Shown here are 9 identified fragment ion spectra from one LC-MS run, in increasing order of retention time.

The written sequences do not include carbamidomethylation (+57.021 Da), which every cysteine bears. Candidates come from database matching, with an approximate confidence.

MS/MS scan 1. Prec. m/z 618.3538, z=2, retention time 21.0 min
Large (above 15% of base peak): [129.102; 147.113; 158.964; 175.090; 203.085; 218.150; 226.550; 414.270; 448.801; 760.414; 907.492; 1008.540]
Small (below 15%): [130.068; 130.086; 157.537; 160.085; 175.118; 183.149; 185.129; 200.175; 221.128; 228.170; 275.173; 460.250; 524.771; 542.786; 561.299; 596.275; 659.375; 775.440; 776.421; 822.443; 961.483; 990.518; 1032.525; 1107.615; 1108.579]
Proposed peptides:
#1 KVTFTGSTPVAK: high, 99%
Formula: C56H94N14O17
Calculated monoisotopic mass: 1234.6921 Da
Precursor error: +0.7 ppm
Matched intensity: 51%
Bond coverage: 9 of 11
Ions assigned:
y1: 147.113
y2: 218.150
y4: 414.270
y7: 659.375
y8: 760.414
y9: 907.492
y10: 1008.540
y11: 1107.615
b2: 228.170
b8: 822.443
b9 2+: 460.250
y1-H2O: 129.102
y1-NH3: 130.086
y10-H2O: 990.518
a2: 200.175

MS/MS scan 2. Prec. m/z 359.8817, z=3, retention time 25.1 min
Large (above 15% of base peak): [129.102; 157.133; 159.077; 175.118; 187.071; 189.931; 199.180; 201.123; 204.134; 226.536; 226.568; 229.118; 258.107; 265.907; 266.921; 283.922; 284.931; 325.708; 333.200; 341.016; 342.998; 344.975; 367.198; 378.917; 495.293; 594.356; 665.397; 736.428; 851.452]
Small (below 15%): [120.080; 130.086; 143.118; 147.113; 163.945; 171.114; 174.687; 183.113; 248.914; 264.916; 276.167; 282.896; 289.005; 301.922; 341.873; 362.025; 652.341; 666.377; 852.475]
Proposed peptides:
#1 LIDAAVKYGK: high, 99%
Formula: C50H84N12O14
Calculated monoisotopic mass: 1076.6230 Da
Precursor error: +0.3 ppm
Matched intensity: 33%
Bond coverage: 8 of 9
Ions assigned:
y1: 147.113
y2: 204.134
y3: 367.198
y4: 495.293
y5: 594.356
y6: 665.397
y6 2+: 333.200
y7: 736.428
y8: 851.452
y1-H2O: 129.102
y1-NH3: 130.086
a2: 199.180
int. DAA: 258.107

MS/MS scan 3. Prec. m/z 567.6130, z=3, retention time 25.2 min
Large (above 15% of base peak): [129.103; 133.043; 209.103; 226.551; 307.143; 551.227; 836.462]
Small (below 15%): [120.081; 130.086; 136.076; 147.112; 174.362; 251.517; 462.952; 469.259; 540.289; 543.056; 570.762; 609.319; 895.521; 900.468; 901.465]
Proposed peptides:
#1 HAFLACTPGIHM(+15.99)TTK: fairly high, 90%
Formula: C74H117N21O21S2
Calculated monoisotopic mass: 1699.8174 Da
Precursor error: -0.2 ppm
Matched intensity: 38%
Bond coverage: 5 of 14
Ions assigned:
y1: 147.112
y8: 900.468
b2: 209.103
b4: 469.259
b5: 540.289
y1-H2O: 129.103
y1-NH3: 130.086
y8-CH4SO: 836.462
F immonium: 120.081
C(cam) immonium: 133.043
y8 13C: 901.465

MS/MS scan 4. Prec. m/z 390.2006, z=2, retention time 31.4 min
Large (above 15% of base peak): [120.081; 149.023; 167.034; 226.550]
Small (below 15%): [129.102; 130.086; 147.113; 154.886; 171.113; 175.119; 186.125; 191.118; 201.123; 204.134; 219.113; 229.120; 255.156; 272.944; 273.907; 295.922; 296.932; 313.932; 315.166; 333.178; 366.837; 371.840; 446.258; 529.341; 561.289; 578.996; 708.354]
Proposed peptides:
#1 AFVEEGK: high, 99%
Formula: C35H54N8O12
Calculated monoisotopic mass: 778.3861 Da
Precursor error: +0.7 ppm
Matched intensity: 30%
Bond coverage: 5 of 6
Ions assigned:
y1: 147.113
y2: 204.134
y3: 333.178
y5: 561.289
y6: 708.354
b2: 219.113
y1-H2O: 129.102
y1-NH3: 130.086
y2-H2O: 186.125
y3-H2O: 315.166
a2: 191.118
F immonium: 120.081

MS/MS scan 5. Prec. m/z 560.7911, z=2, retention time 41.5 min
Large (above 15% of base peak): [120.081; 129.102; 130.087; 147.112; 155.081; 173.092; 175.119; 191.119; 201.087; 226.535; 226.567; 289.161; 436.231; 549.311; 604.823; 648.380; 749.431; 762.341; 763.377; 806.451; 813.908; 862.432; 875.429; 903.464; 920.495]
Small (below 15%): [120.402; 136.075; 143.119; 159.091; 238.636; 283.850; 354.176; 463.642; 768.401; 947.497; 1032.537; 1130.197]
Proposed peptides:
#1 AENGTVLFGGR: high, 99%
Formula: C48H77N15O16
Calculated monoisotopic mass: 1119.5673 Da
Precursor error: +0.3 ppm
Matched intensity: 51%
Bond coverage: 8 of 10
Ions assigned:
y1: 175.119
y3: 289.161
y4: 436.231
y5: 549.311
y6: 648.380
y7: 749.431
y8: 806.451
y9: 920.495
b2: 201.087
y9-NH3: 903.464
a2: 173.092
F immonium: 120.081

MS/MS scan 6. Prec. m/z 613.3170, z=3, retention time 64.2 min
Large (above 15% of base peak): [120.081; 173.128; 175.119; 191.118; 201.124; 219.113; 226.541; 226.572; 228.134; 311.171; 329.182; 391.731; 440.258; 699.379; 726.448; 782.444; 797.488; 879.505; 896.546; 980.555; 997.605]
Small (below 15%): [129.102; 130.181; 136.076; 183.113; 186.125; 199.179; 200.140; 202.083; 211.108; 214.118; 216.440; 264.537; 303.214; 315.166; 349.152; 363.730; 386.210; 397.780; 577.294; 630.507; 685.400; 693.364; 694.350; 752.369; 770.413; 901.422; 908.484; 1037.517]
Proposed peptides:
#1 AFVQWVAEHAPSGSPVR: fairly high, 90%
Formula: C84H124N24O23
Calculated monoisotopic mass: 1836.9271 Da
Precursor error: +1.1 ppm
Matched intensity: 19%
Bond coverage: 5 of 16
Ions assigned:
y1: 175.119
y3 2+: 186.125
y7: 699.379
y8: 770.413
b2: 219.113
y4-H2O: 440.258
y14-NH3 2+: 752.369
a2: 191.118
F immonium: 120.081
Another precursor seems to contribute: LNTVAPLEVIR [z=2] - b2 228.134, b3 329.182, y6 726.448, y7 797.488, y9 997.605

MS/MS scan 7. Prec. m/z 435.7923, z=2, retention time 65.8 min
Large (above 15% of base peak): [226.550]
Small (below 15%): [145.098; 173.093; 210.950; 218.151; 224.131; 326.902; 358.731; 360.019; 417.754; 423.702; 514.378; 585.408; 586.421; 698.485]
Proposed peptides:
#1 TAIALLLR: fairly high, 90%
Formula: C40H75N11O10
Calculated monoisotopic mass: 869.5698 Da
Precursor error: +0.2 ppm
Matched intensity: 25%
Bond coverage: 3 of 7
Ions assigned:
y4: 514.378
y5: 585.408
y6: 698.485
b2: 173.093
a2: 145.098

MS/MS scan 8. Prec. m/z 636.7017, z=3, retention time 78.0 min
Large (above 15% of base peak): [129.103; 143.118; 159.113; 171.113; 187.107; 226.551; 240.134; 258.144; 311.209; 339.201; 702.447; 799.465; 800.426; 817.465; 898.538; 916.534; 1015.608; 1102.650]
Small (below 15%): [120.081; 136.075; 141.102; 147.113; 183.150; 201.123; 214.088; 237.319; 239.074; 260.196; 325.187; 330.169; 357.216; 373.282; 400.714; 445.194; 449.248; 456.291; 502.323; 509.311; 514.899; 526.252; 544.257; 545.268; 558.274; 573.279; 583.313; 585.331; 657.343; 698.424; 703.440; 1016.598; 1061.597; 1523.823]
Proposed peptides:
#1 TRVESLNPLVTIEALPR: high, 99%
Formula: C84H146N24O26
Calculated monoisotopic mass: 1907.0840 Da
Precursor error: -0.4 ppm
Matched intensity: 18%
Bond coverage: 8 of 16
Ions assigned:
y4: 456.291
y5: 585.331
y6: 698.424
y7: 799.465
y8: 898.538
b7: 800.426
b7 2+: 400.714
b8 2+: 449.248
b14: 1523.823
y15-NH3 2+: 817.465
Another precursor seems to contribute: GLSVVDTVEILK [z=2] - y1 147.113, b2 171.113, b3 258.144, y2 260.196, y3 373.282, y4 502.323, y8 916.534, y9 1015.608

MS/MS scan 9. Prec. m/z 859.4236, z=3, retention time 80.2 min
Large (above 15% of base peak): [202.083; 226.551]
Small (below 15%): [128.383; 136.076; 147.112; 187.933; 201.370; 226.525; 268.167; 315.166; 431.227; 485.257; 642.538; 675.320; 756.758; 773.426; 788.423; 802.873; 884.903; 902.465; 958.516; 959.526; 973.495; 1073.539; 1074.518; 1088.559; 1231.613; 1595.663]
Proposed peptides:
#1 SNLINPGLYPSEM(+15.99)ADGLINEDAVK: fairly high, 90%
Formula: C111H178N28O40S
Calculated monoisotopic mass: 2575.2476 Da
Precursor error: +0.5 ppm
Matched intensity: 30%
Bond coverage: 8 of 23
Ions assigned:
y1: 147.112
y6: 675.320
y7: 788.423
y9: 958.516
y10: 1073.539
y15 2+: 802.873
b2: 202.083
b3: 315.166
int. PGL: 268.167
int. PGLY: 431.227
Y immonium: 136.076
y9 13C: 959.526

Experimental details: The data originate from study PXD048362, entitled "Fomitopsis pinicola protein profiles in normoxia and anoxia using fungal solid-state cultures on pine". The sample analysed here came from Fomitopsis pinicola. The protease here was trypsin. The instrument was Orbitrap Exploris 480.